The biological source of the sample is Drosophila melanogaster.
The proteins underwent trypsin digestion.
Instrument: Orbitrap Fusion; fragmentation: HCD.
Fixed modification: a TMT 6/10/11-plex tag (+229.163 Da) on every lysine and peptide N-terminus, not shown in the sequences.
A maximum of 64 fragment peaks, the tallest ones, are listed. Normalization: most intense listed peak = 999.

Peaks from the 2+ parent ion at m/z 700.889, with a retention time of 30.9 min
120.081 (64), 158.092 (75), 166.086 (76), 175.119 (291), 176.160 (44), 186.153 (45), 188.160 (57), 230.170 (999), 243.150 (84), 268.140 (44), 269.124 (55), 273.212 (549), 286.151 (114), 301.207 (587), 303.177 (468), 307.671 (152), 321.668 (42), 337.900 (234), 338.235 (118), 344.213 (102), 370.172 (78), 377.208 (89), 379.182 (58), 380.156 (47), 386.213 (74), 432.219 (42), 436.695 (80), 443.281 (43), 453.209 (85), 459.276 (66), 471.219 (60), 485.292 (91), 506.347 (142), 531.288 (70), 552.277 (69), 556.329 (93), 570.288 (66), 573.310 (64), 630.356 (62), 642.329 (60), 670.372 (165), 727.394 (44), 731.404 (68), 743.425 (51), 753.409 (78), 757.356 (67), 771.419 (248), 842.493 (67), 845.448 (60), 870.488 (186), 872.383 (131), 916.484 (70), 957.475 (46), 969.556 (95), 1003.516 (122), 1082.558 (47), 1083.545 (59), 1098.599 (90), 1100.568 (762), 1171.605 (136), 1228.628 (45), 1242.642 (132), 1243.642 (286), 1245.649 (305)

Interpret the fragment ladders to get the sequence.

A precursor at m/z 700.889 with charge 2+ means a neutral mass of 1399.763 Da.

y ions read from the C-terminal end; the starting point is water plus a proton (19.018):
y1 175.119: +156.101 = R
y2 303.177: +128.058 = Q
y3 432.219: +129.042 = E
y4 531.288: +99.069 = V
y5 630.356: +99.068 = V
y6 731.404: +101.048 = T
y7 845.448: +114.044 = N
y8 916.484: +71.036 = A
y9 1003.516: +87.032 = S
y10 1100.568: +97.052 = P
Beyond the last y ion, up to the whole peptide (MH+): 300.20 = A with the terminal +229.16

b series, N-terminal residue first, counted from a proton (1.007):
b1 301.207: +300.200 = A with the terminal +229.16
b3 485.292: +184.085 = a mass that would fit P + S
b4 556.329: +71.037 = A
b5 670.372: +114.043 = N
b6 771.419: +101.047 = T
b7 870.488: +99.069 = V
b8 969.556: +99.068 = V
b9 1098.599: +129.043 = E
From the final b ion to the full peptide (MH+, water subtracted): 284.16 = a mass that would fit Q + R

The peptide assignment is APSANTVVEQR, for which the calculated mass is 1399.762 Da.

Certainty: 0.99
Fragment annotation: 175.119 [y1] | 303.177 [y2] | 432.219 [y3] | 531.288 [y4] | 630.356 [y5] | 731.404 [y6] | 845.448 [y7] | 916.484 [y8] | 1003.516 [y9] | 1100.568 [y10] | 301.207 [b1] | 485.292 [b3] | 556.329 [b4] | 670.372 [b5] | 771.419 [b6] | 870.488 [b7] | 969.556 [b8] | 1098.599 [b9] | 158.092 [y1-17] | 286.151 [y2-17] | 1082.558 [y10-18] | 1083.545 [y10-17] | 753.409 [b6-18] | 273.212 [a1] | 743.425 [a6] | 842.493 [a7] | 370.172 [int. PSAN] | 471.219 [int. PSANT] | 570.288 [int. PSANTV] | 230.170 [cleaved tag]